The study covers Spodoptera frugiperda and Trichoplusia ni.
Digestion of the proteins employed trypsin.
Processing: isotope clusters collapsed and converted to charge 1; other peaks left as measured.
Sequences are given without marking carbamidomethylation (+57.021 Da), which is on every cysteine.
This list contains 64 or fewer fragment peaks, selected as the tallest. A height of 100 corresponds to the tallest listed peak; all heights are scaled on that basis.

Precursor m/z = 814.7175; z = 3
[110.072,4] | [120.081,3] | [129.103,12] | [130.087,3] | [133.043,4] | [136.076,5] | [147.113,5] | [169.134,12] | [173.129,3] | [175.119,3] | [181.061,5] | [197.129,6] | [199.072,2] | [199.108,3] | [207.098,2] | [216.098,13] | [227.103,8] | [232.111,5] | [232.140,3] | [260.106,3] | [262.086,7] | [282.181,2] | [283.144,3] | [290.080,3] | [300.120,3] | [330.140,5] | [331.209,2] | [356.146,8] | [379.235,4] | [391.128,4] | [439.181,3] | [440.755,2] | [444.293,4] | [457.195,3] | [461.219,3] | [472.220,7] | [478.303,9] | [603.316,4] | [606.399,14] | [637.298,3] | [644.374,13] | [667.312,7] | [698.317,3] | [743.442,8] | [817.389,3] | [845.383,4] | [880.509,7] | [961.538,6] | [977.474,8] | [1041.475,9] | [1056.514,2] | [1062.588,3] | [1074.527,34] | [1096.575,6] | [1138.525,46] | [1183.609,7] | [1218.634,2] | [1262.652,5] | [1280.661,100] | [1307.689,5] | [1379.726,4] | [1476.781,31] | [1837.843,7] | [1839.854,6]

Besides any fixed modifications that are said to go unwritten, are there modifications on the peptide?
Yes. Reportable: oxidation on M4.

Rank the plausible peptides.
SQNM[Oxidation]TECVPVPSSEHVAEIVGR (confidence 99%)

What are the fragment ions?
175.119 y1+ +R, 232.140 y2+ +G, 331.209 y3+ +V, 444.293 y4+ +I, 644.374 y6+ +AE, 743.442 y7+ +V, 880.509 y8+ +H, 440.755 y8++, 1096.575 y10+ +SE, 1183.609 y11+ +S, 1280.661 y12+ +P, 1379.726 y13+ +V, 1476.781 y14+ +P, 216.098 b2+ +SQ, 330.140 b3+ +N, 1262.652 y12-H2O+, 199.072 b2-NH3+, 169.134 int(VP-CO), 197.129 int(VP), 232.111 int(CV-CO), 260.106 int(CV), 262.086 int(NM[Oxidation]), 290.080 int(EC), 391.128 int(TEC), 637.298 int(PSSEHV), 110.072 H immonium, 133.043 C(cam) immonium